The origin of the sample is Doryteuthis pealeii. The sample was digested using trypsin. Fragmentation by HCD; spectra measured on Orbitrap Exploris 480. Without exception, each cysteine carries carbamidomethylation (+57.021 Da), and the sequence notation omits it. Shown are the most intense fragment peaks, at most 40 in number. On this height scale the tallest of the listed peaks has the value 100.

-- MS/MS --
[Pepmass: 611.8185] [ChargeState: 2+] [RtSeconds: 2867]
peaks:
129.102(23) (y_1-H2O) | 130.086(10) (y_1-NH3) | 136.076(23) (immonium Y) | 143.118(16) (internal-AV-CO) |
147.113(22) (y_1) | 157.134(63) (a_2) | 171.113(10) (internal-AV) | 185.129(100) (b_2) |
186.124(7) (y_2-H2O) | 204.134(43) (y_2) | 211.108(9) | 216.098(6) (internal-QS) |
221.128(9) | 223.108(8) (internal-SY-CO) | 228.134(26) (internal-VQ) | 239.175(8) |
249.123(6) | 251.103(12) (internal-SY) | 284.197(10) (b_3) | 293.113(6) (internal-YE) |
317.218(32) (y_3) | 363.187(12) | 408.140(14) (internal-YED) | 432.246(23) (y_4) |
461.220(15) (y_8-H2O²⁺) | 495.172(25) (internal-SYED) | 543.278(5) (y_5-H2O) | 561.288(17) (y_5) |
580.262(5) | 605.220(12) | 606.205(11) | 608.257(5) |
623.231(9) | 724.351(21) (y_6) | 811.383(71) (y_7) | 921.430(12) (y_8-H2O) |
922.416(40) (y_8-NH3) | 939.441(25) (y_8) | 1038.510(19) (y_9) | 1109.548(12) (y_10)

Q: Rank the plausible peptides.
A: LAVQSYEDIGK 99%

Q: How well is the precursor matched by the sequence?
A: Expected m/z 611.8193; deviation -1.4 ppm.

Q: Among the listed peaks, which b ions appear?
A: b2 and b3.

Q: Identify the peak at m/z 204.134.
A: The annotation at m/z 204.134 is y_2, which stands for the last 2 residues (GK), charge 1+.

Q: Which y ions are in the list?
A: y1, y2, y3, y4, y5, y6, y7, y8, y9 and y10.